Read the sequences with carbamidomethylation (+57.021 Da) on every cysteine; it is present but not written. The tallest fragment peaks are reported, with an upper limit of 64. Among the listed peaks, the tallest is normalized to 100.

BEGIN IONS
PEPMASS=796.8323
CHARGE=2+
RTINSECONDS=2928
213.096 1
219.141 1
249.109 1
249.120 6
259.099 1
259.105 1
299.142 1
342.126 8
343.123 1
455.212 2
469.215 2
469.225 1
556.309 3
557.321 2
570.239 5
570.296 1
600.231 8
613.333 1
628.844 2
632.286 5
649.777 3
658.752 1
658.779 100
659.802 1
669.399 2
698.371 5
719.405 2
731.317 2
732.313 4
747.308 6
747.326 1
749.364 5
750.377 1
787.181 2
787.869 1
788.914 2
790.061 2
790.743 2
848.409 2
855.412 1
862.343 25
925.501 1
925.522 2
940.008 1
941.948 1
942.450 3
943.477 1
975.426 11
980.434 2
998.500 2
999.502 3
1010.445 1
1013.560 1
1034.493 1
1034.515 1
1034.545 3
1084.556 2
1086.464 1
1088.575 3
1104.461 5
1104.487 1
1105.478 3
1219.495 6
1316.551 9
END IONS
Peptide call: EFPDEIDDYMYR (confidence 0.99)
Modifications: none
Chemical formula: C71H97N15O25S
Error: -0.0 ppm
Explained intensity: 69%
Bond coverage: 9 of 11
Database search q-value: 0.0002
From protein: CpXC domain-containing protein (NEF87_001368, A0ABY6HNJ2)
Precursor neutral mass: 1591.650 Da
Residues the ladder does not order: M10-R12
What each peak is:
469.225	y3
632.286	y4
747.308	y5
862.343	y6
975.426	y7
1104.461	y8
1219.495	y9
1316.551	y10
658.779	y10^2
732.313	y11^2
731.317	b6
1086.464	y8-18
649.777	y10-18^2
259.105	b2-18
600.231	b5-18
249.120	a2
455.212	internal PDEI
570.239	internal PDEID

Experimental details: Organism(s): Candidatus Lokiarchaeum ossiferum. Digestion: trypsin. Instrument | timsTOF HT.